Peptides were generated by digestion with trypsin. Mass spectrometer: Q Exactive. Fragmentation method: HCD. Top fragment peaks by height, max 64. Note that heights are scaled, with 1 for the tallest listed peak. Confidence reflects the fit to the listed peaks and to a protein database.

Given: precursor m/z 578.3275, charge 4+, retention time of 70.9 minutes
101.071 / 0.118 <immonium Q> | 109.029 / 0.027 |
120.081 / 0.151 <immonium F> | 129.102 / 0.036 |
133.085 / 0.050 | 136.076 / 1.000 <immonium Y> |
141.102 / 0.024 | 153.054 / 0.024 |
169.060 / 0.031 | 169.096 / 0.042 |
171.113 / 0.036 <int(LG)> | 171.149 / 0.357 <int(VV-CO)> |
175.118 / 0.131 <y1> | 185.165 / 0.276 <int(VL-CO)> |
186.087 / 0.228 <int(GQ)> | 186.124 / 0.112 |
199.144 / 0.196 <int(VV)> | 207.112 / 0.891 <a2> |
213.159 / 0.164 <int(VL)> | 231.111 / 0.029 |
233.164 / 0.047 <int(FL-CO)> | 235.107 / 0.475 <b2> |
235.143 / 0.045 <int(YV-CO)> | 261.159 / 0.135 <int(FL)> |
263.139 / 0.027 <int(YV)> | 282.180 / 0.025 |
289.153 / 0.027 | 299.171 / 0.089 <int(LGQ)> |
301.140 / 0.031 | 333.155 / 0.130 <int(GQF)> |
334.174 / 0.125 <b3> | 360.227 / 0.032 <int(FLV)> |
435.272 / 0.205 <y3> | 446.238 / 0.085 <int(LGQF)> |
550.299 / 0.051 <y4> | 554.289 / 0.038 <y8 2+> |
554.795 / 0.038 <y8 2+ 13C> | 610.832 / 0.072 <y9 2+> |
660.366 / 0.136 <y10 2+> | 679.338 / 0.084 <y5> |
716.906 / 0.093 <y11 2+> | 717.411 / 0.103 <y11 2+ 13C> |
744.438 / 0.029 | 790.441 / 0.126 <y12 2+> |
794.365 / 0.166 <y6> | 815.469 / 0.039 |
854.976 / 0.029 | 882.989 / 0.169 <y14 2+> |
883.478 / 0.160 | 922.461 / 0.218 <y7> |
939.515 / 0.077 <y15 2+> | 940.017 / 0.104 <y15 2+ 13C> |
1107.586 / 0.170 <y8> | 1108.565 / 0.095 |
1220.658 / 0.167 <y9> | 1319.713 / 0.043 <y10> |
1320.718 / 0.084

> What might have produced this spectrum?
AYVVLGQFLVLK(+57.02)KDEDLFR
Est. probability: 85%
Not ruled out: something unlisted [15%]

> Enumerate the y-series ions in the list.
y1, y3, y4, y5, y6, y7, y8, y9, y10, y11, y12, y14 and y15.

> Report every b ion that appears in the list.
b2 and b3.